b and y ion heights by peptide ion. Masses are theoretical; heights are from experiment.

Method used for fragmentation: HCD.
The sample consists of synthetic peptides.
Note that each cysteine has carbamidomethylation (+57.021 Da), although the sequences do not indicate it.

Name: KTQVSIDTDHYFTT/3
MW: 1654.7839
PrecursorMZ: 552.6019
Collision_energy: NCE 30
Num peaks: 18
120.066 100 y1
221.113 18 y2
230.150 6 b2
272.658 5 b5 2+
358.208 6 b3
457.277 14 b4
531.245 4 y4
544.309 20 b5
563.280 72 b10 2+
644.812 58 b11 2+
657.393 6 b6
718.346 32 b12 2+
768.870 9 b13 2+
772.420 10 b7
873.468 3 b8
988.495 16 b9
999.405 3 y8
1125.553 8 b10

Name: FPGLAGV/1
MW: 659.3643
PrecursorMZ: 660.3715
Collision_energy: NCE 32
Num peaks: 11
118.086 4 y1
175.108 7 y2
245.128 31 b2
246.145 11 y3
302.150 100 b3
359.229 8 y4
415.234 56 b4
416.250 4 y5
486.271 55 b5
513.303 91 y6
543.293 13 b6

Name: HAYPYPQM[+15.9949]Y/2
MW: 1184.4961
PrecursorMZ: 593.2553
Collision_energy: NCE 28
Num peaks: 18
182.081 8 y1
209.103 25 b2
235.113 2 b4 2+
316.645 2 b5 2+
329.117 44 y2
365.171 8 b6 2+
372.167 41 b3
429.201 11 b7 2+
457.175 4 y3
469.219 8 b4
502.718 16 b8 2+
554.228 48 y4
632.283 100 b5
717.291 1 y5
729.336 3 b6
814.344 3 y6
857.394 35 b7
1004.429 5 b8

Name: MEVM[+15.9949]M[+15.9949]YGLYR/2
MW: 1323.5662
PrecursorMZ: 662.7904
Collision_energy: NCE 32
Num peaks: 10
175.119 31 y1
261.090 100 b2
338.182 22 y2
360.159 22 b3
483.215 19 y7 2+
508.288 66 y4
671.351 65 y5
818.387 51 y6
965.422 28 y7
1064.490 25 y8

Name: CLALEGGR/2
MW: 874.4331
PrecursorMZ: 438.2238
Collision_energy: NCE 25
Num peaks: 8
274.122 27 b2
289.162 12 y3
345.159 25 b3
418.204 20 y4
458.243 2 b4
531.289 30 y5
602.326 100 y6
715.410 7 y7

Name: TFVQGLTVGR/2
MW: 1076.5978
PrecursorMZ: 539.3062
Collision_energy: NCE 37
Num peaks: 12
175.119 12 y1
232.140 10 y2
249.123 83 b2
331.209 8 y3
348.192 8 b3
365.714 1 y7 2+
432.257 20 y4
545.341 11 y5
602.362 100 y6
730.421 81 y7
829.489 71 y8
976.557 2 y9

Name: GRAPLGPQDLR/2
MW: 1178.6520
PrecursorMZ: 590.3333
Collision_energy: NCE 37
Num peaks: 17
175.119 17 y1
214.130 11 b2
285.167 6 b3
288.203 100 y2
403.230 1 y3
446.735 1 b9 2+
448.253 5 y8 2+
495.304 6 b5
552.325 9 b6
628.341 4 y5
685.363 13 y6
777.437 3 b8
798.447 5 y7
892.464 50 b9
895.500 14 y8
966.537 8 y9
1005.548 1 b10

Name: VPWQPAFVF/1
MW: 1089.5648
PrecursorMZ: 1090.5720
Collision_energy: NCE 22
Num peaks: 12
197.128 2 b2
383.208 3 b3
483.260 3 y4
511.266 80 b4
580.313 73 y5
608.319 4 b5
679.356 17 b6
708.372 17 y6
826.425 53 b7
894.451 11 y7
925.493 100 b8
991.504 13 y8

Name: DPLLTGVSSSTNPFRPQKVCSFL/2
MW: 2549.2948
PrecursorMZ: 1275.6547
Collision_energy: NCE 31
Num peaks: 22
213.087 9 b2
326.171 59 b3
439.255 27 b4
526.233 5 y4
540.303 23 b5
597.324 14 b6
696.393 27 b7
753.396 9 y6
783.425 5 b8
927.962 9 y16 2+
978.508 23 y8
1006.007 9 y18 2+
1013.042 23 b19 2+
1056.531 18 y19 2+
1093.057 14 b20 2+
1113.073 23 y20 2+
1134.609 9 y9
1136.573 5 b21 2+
1169.615 9 y21 2+
1210.107 9 b22 2+
1218.141 100 y22 2+
1378.730 14 y11

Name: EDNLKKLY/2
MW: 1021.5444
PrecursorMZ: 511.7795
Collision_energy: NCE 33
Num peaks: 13
182.081 100 y1
245.077 7 b2
295.165 8 y2
359.120 9 b3
389.745 10 y6 2+
421.243 9 b7 2+
423.260 9 y3
447.258 9 y7 2+
472.204 3 b4
551.355 21 y4
664.439 6 y5
728.394 5 b6
841.478 16 b7